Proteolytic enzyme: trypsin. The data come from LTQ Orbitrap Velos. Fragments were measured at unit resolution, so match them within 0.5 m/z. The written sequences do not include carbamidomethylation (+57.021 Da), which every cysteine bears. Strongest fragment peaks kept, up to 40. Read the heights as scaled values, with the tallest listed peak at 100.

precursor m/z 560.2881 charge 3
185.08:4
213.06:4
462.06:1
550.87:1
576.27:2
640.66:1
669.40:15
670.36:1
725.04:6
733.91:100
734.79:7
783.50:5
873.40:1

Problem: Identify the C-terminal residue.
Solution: R, arginine.

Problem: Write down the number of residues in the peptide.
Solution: 14 residues long.

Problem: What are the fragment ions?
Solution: 669.40 (y11++) | 733.91 (y12++) | 783.50 (y13++) | 213.06 (b2) | 725.04 (y12-H2O++)

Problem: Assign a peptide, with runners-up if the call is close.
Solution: LVEGEEVVR[+10.0083]ENETR[+10.0083] (prob. 0.99)